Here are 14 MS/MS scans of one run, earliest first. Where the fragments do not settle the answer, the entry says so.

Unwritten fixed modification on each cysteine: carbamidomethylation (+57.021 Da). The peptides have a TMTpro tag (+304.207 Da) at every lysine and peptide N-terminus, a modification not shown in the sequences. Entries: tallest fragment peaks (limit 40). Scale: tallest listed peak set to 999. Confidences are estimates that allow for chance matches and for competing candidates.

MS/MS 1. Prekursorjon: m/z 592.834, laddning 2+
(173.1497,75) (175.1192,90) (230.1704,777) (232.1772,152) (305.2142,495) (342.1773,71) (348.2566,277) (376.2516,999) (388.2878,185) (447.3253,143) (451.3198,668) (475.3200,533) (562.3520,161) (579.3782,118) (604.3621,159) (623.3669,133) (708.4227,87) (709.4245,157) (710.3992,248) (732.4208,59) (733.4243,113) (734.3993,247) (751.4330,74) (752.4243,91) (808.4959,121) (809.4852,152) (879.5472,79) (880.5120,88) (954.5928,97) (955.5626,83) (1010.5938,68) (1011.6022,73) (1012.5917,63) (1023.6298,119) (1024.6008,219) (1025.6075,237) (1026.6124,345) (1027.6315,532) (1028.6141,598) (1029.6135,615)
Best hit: TVYASPSR
Certainty: about even
Matched peaks:
| m/z | ion |
|---|---|
| 305.2142 | cleaved tag |
| 175.1192 | y1 |
| 342.1773 | y3-17 |

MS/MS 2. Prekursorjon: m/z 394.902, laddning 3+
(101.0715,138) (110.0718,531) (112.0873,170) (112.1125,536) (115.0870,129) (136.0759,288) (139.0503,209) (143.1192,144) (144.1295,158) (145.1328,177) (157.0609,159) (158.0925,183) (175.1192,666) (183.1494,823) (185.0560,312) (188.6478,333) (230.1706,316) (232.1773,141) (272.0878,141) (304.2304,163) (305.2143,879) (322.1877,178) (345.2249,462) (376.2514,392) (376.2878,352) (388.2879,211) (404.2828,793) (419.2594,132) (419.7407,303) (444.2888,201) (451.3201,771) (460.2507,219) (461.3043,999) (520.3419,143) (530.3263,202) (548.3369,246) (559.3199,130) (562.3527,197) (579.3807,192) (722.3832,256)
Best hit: RYVDAVR
Certainty: almost certain
Matched peaks:
| m/z | ion |
|---|---|
| 305.2143 | cleaved tag |
| 175.1192 | y1 |
| 345.2249 | y3 |
| 419.7407 | b4^2+ |
| 136.0759 | immonium Y |
| 722.3832 | y6 |
| 460.2507 | y4 |
| 158.0925 | y1-17 |
| 112.0873 | immonium R-17 |
| 559.3199 | y5 |

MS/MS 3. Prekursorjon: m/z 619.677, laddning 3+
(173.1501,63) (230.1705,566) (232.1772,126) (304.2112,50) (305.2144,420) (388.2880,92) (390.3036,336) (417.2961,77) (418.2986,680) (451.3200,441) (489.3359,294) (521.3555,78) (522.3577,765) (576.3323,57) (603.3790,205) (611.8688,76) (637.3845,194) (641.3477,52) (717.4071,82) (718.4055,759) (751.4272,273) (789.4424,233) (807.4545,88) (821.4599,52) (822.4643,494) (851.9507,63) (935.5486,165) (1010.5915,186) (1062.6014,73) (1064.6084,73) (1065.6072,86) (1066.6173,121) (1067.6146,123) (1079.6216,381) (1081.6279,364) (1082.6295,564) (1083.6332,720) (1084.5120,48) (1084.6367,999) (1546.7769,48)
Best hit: GVDGTCDQIRK
Certainty: highly likely
Matched peaks:
| m/z | ion |
|---|---|
| 451.3200 | y1 |
| 305.2144 | cleaved tag |
| 576.3323 | b3 |
| 641.3477 | y8^2+ |
| 304.2112 | y2^2+ |

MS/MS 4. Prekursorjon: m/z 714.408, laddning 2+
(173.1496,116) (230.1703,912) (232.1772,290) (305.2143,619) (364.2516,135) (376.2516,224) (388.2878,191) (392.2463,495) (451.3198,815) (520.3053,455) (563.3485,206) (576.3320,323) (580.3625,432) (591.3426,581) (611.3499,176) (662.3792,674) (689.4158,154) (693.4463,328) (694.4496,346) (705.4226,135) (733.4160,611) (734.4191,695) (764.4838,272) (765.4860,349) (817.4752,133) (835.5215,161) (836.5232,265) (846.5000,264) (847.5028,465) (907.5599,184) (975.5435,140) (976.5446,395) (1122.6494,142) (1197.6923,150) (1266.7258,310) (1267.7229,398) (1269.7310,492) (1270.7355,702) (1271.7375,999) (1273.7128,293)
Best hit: AAELQCK
Certainty: highly likely
Matched peaks:
| m/z | ion |
|---|---|
| 451.3198 | y1 |
| 305.2143 | cleaved tag |
| 576.3320 | b3 |
| 376.2516 | b1 |
| 611.3499 | y2 |
| 689.4158 | b4 |
| 817.4752 | b5 |
Probable second peptide in the scan: SQAAALEK/2 at m/z 713.43, with b2 520.3053, y2 580.3625, b3 591.3426, b4 662.3792, y3 693.4463, b5 733.4160, y4 764.4838, y5 835.5215, b6 846.5000, b7 975.5435

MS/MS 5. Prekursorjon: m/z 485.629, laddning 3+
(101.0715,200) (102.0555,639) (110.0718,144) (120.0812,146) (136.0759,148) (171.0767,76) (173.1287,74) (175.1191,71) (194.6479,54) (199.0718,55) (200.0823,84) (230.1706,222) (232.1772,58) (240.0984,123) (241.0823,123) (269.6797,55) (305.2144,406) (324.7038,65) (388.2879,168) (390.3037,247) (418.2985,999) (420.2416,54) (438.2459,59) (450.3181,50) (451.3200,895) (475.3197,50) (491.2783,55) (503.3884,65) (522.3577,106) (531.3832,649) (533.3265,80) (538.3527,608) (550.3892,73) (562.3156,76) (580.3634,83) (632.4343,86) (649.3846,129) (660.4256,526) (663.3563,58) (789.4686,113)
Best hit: LLEEQSK
Certainty: almost certain
Matched peaks:
| m/z | ion |
|---|---|
| 418.2985 | b1 |
| 451.3200 | y1 |
| 531.3832 | b2 |
| 102.0555 | immonium E |
| 538.3527 | y2 |
| 660.4256 | b3 |
| 305.2144 | cleaved tag |
| 390.3037 | a1 |
| 101.0715 | immonium Q |
| 649.3846 | y3-17 |
| 789.4686 | b4 |
| 632.4343 | a3 |
| 503.3884 | a2 |
| 324.7038 | y3-18^2+ |
| 269.6797 | y2^2+ |

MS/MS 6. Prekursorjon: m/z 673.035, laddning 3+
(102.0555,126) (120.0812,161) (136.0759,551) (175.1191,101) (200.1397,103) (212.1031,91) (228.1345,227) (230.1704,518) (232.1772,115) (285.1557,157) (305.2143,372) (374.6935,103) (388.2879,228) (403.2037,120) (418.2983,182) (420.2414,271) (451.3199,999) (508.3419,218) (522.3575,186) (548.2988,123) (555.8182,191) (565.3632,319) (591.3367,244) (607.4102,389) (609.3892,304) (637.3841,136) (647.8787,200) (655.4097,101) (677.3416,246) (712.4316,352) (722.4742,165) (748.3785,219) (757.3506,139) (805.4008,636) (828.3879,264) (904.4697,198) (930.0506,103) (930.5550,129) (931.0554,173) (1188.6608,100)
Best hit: DQEAGVTSNVFNK
Certainty: almost certain
Matched peaks:
| m/z | ion |
|---|---|
| 451.3199 | y1 |
| 805.4008 | b5 |
| 305.2143 | cleaved tag |
| 712.4316 | y3 |
| 565.3632 | y2 |
| 420.2414 | b1 |
| 677.3416 | b3 |
| 228.1345 | int AGV |
| 748.3785 | b4 |
| 904.4697 | b6 |
| 120.0812 | immonium F |
| 102.0555 | immonium E |
| 548.2988 | b2 |

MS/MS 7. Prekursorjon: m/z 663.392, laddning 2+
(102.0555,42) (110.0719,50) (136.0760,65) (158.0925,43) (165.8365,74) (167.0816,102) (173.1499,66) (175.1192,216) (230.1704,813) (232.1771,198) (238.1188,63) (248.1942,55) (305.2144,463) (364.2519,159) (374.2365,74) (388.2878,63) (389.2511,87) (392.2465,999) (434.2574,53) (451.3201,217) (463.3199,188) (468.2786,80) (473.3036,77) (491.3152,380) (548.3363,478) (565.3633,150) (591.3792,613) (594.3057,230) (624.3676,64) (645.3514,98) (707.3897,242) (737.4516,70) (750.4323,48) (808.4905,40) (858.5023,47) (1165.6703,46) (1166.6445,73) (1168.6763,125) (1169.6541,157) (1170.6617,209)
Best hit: YVGLAETIR
Certainty: highly likely
Matched peaks:
| m/z | ion |
|---|---|
| 305.2144 | cleaved tag |
| 175.1192 | y1 |
| 389.2511 | y3 |
| 468.2786 | b1 |
| 737.4516 | b4 |
| 136.0760 | immonium Y |
| 624.3676 | b3 |
| 858.5023 | y8 |
| 158.0925 | y1-17 |
| 102.0555 | immonium E |
| 808.4905 | b5 |

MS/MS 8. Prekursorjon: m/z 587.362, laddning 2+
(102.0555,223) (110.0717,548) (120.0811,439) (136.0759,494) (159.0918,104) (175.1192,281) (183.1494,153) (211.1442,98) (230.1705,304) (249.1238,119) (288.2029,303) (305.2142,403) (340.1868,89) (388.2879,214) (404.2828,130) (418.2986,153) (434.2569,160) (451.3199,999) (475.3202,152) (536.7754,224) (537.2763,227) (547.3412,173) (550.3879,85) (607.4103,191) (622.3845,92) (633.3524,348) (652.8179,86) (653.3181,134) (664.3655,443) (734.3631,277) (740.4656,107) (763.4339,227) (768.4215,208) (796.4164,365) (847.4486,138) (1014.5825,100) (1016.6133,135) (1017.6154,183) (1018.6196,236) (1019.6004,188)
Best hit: EIPIELR
Certainty: more likely than not
Could also be: ELPIELR (less likely)
Mass alone cannot separate the I and L versions.
Matched peaks for the leading candidate:
| m/z | ion |
|---|---|
| 305.2142 | cleaved tag |
| 288.2029 | y2 |
| 175.1192 | y1 |
| 102.0555 | immonium E |
| 547.3412 | b2 |
| 434.2569 | b1 |
| 740.4656 | y6 |

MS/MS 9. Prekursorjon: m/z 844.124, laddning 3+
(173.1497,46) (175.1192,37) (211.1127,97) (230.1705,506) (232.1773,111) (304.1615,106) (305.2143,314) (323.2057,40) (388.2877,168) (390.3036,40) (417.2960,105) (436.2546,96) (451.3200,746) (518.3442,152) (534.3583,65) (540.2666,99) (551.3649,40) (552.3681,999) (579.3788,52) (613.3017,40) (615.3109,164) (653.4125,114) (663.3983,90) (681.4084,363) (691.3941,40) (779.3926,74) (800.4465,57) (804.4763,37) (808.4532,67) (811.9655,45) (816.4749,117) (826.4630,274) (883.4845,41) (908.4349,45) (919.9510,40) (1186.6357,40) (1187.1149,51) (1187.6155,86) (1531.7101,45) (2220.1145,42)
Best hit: MVEDEFRNPSVTEIQK
Certainty: highly likely
Matched peaks:
| m/z | ion |
|---|---|
| 451.3200 | y1 |
| 305.2143 | cleaved tag |
| 436.2546 | b1 |
| 779.3926 | b4 |
| 579.3788 | y2 |
| 908.4349 | b5 |
| 811.9655 | y11^2+ |
| 919.9510 | b13^2+ |
| 804.4763 | y4-17 |

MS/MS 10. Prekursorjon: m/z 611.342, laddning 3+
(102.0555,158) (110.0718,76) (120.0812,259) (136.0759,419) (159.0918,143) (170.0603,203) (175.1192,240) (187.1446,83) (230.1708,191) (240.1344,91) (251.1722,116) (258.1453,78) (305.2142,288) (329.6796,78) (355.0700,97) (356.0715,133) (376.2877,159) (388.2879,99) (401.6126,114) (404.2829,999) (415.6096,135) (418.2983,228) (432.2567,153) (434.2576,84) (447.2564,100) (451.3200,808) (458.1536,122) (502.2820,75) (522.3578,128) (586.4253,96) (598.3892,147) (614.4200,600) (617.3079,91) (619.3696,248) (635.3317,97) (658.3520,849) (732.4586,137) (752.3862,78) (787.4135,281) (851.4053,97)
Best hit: VPILSGSTDPESVAR
Certainty: highly likely
Matched peaks:
| m/z | ion |
|---|---|
| 404.2829 | b1 |
| 658.3520 | y6 |
| 614.4200 | b3 |
| 305.2142 | cleaved tag |
| 175.1192 | y1 |
| 376.2877 | a1 |
| 102.0555 | immonium E |
| 432.2567 | y4 |
| 586.4253 | a3 |
| 240.1344 | int LSG-18 |
| 258.1453 | int LSG |
| 329.6796 | y6^2+ |

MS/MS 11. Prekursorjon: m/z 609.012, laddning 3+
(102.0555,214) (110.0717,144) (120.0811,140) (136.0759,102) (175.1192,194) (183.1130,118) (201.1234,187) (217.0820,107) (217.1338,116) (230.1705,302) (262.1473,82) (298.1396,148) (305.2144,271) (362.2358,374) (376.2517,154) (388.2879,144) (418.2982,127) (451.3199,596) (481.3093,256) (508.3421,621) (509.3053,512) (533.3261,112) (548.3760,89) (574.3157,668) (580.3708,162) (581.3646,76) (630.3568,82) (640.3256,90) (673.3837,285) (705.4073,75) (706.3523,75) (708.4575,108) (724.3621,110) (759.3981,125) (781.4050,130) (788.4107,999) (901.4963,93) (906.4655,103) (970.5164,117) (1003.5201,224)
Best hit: GPDVDLSEVTGK
Certainty: almost certain
Matched peaks:
| m/z | ion |
|---|---|
| 788.4107 | b5 |
| 574.3157 | b3 |
| 508.3421 | y2 |
| 451.3199 | y1 |
| 362.2358 | b1 |
| 673.3837 | b4 |
| 305.2144 | cleaved tag |
| 102.0555 | immonium E |
| 201.1234 | int LS |
| 183.1130 | int LS-18 |
| 970.5164 | b7-18 |
| 708.4575 | y4 |
| 217.0820 | int SE |
| 901.4963 | b6 |
Probable second peptide in the scan: AM(ox)GGSVPFEEALAAR/3 at m/z 609.32, with y1 175.1192, y6 630.3568, b5 724.3621, y7 759.3981, y8 906.4655, y9 1003.5201

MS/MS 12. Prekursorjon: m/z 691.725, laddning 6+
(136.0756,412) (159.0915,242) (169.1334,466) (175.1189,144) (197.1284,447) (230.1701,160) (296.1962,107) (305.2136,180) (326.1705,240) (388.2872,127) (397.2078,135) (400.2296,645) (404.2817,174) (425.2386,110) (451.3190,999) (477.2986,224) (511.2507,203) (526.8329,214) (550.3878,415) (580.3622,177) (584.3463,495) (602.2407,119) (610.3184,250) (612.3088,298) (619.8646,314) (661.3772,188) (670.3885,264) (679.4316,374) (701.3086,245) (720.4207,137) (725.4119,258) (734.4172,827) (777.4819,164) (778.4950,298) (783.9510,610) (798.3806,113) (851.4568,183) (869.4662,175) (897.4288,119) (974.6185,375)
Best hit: SKEVDATQVPVEANVVPVPDSTSNVPVVEVK
Certainty: highly likely
Matched peaks:
| m/z | ion |
|---|---|
| 451.3190 | y1 |
| 734.4172 | b8^2+ |
| 783.9510 | b9^2+ |
| 584.3463 | b5^2+ |
| 169.1334 | int VP-28 |
| 197.1284 | int VP |
| 550.3878 | y2 |
| 974.6185 | y6 |
| 679.4316 | y3 |
| 619.8646 | b6^2+ |
| 778.4950 | y4 |
| 670.3885 | b7^2+ |
| 725.4119 | b8-18^2+ |
| 610.3184 | int PVEANV |
| 326.1705 | int PVE |
| 477.2986 | b3^2+ |
| 526.8329 | b4^2+ |
| 511.2507 | int PVEAN |
| 661.3772 | b7-18^2+ |
| 305.2136 | cleaved tag |
| 397.2078 | int PVEA |
| 602.2407 | int PDSTSN |
| 425.2386 | int VPVE |
| 296.1962 | int VPV |

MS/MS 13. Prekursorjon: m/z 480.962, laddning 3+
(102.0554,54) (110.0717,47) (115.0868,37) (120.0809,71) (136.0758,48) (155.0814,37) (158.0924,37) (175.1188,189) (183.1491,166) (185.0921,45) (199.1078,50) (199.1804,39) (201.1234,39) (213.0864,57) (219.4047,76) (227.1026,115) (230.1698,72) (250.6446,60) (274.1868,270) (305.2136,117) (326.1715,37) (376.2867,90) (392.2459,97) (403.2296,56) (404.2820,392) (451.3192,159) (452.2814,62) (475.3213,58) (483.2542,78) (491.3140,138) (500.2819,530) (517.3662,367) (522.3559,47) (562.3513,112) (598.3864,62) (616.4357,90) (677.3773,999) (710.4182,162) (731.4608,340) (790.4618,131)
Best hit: VLVDPIPEVR
Certainty: almost certain
Matched peaks:
| m/z | ion |
|---|---|
| 500.2819 | y4 |
| 404.2820 | b1 |
| 517.3662 | b2 |
| 731.4608 | b4 |
| 274.1868 | y2 |
| 175.1188 | y1 |
| 710.4182 | y6 |
| 305.2136 | cleaved tag |
| 227.1026 | int PE |
| 616.4357 | b3 |
| 376.2867 | a1 |
| 483.2542 | y4-17 |
| 250.6446 | y4^2+ |
| 213.0864 | int DP |
| 403.2296 | y3 |
| 102.0554 | immonium E |
| 199.1078 | int PE-28 |
| 185.0921 | int DP-28 |
| 326.1715 | int DPI |
| 158.0924 | y1-17 |

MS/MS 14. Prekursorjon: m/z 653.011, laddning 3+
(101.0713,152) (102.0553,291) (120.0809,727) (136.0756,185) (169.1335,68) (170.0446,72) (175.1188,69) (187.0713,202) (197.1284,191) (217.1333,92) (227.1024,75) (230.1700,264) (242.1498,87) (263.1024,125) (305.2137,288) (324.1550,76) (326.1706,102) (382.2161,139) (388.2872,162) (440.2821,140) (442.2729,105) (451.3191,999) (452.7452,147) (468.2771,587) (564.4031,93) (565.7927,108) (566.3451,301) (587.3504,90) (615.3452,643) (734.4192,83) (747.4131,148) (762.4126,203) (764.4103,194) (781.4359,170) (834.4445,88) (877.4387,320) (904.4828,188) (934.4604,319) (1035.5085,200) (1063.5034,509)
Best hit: YFFDGEIQSDK
Certainty: almost certain
Matched peaks:
| m/z | ion |
|---|---|
| 451.3191 | y1 |
| 120.0809 | immonium F |
| 615.3452 | b2 |
| 468.2771 | b1 |
| 1063.5034 | b6 |
| 877.4387 | b4 |
| 934.4604 | b5 |
| 566.3451 | y2 |
| 102.0553 | immonium E |
| 305.2137 | cleaved tag |
| 762.4126 | b3 |
| 187.0713 | int GE |
| 1035.5085 | a6 |
| 764.4103 | y4-17 |
| 136.0756 | immonium Y |
| 781.4359 | y4 |
| 101.0713 | immonium Q |
| 440.2821 | a1 |
| 382.2161 | y4-18^2+ |
| 263.1024 | int FD |
| 587.3504 | a2 |
| 242.1498 | int IQ |
| 734.4192 | a3 |

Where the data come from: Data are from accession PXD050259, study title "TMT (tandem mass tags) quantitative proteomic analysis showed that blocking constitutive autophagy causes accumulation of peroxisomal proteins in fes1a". This sample is of Arabidopsis thaliana origin. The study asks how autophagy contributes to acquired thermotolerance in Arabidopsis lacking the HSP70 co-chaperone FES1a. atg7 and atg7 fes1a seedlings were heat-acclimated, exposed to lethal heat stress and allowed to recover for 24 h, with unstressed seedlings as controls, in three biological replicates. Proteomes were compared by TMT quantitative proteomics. Nine-day-old seedlings were lysed in SDT buffer, digested with trypsin by FASP, and 100 µg peptides per sample were TMT-labelled. The pooled peptides were fractionated and analysed by LC-MS/MS on a Q Exactive HF. Conditions of this sample: material: seedlings; medium: MS solid medium. The peptides result from digestion with trypsin. Spectra were recorded on Q Exactive HF using HCD fragmentation.